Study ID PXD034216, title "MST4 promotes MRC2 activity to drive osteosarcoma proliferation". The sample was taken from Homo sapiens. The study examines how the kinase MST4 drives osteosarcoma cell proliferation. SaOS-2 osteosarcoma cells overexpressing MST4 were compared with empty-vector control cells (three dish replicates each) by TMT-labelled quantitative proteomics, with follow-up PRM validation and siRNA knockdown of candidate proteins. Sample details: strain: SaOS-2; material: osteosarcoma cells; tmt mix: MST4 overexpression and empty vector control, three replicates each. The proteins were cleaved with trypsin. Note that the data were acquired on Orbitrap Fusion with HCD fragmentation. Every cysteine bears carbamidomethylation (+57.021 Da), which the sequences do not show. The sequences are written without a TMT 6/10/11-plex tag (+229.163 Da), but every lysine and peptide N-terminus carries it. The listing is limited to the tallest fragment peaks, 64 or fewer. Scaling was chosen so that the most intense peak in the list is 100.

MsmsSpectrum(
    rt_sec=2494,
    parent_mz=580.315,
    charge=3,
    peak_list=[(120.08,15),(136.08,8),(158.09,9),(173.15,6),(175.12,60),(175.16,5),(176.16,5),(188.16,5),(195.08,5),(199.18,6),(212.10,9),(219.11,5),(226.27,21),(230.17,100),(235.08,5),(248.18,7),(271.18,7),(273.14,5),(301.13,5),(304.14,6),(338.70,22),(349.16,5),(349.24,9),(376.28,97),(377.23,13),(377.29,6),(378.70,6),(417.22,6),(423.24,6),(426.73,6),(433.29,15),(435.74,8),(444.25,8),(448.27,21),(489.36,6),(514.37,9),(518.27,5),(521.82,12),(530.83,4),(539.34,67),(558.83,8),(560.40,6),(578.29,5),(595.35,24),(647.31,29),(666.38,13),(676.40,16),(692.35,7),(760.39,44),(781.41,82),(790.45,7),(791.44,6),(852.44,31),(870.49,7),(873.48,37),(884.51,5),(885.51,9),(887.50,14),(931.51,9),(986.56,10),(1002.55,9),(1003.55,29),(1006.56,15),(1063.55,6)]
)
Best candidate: FAFADAPNHYK
Probability: 99%
Modified residues: only the fixed ones; Elemental formula: C77[13C]8H121N17[15N]2O20; Calculated mass: 1737.9244 Da; Cleavages seen: 9 of 10; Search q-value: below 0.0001; Protein match: TBC1 domain family member 22A (TBC1D22A, Q8WUA7); Position in protein: 506-516; Species: Homo sapiens; Measured neutral mass: 1737.923 Da; Stretches of unproven order: F1-A2
What each peak is: 120.08 = immonium F | 136.08 = immonium Y | 212.10 = internal PN | 219.11 = internal AF | 230.17 = whole tag | 273.14 = internal HY-CO | 301.13 = internal HY | 338.70 = y3^2 | 349.16 = internal PNH | 349.24 = a1 | 376.28 = y1 | 435.74 = y5-NH3^2 | 444.25 = y5^2 | 448.27 = b2 | 539.34 = y2 | 595.35 = b3 | 666.38 = b4 | 676.40 = y3 | 781.41 = b5 | 790.45 = y4 | 852.44 = b6 | 887.50 = y5 | 1063.55 = b8